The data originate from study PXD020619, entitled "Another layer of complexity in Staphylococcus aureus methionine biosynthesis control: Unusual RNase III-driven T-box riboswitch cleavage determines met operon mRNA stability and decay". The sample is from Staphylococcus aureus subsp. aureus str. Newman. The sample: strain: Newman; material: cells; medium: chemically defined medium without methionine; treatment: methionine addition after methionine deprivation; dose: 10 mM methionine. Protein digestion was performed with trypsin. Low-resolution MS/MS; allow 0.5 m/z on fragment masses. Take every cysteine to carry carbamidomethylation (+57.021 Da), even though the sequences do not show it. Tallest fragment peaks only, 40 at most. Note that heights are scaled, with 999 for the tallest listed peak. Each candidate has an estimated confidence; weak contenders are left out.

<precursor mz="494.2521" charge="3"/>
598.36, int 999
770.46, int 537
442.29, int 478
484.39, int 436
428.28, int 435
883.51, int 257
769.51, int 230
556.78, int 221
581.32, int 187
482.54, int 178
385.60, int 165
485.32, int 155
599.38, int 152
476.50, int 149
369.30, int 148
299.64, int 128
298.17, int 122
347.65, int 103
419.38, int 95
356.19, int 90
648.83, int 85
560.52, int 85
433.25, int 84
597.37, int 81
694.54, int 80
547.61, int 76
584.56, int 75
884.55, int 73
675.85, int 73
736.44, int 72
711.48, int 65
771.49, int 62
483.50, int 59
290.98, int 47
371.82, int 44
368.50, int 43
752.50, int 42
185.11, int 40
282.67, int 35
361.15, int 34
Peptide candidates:
* FIHGEDALNDAIR[Label:13C(6)15N(4)] 0.99
Modifications: a heavy SILAC label on R13
Elemental formula: C58[13C]6H99N15[15N]4O21
Theoretical neutral mass: 1479.7346 Da
Error: -0.1 ppm
Matched intensity: 68%
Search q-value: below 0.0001
Protein: Tyrosine--tRNA ligase (tyrS, A6QHR2)
Observed mass: 1479.734 Da
Residues the ladder does not order: F1-A7
Peaks accounted for: y5 = 598.36 | b7 = 770.46 | b8++ = 442.29 | y4 = 484.39 | b8 = 883.51 | b10++ = 556.78 | y5-NH3 = 581.32 | b7++ = 385.60 | y4 13C = 485.32 | y5 13C = 599.38 | y3 = 369.30 | y5++ = 299.64 | y2 = 298.17 | y6++ = 356.19 | b12++ = 648.83 | b8-H2O++ = 433.25 | b8 13C = 884.55 | y6 = 711.48 | b7 13C = 771.49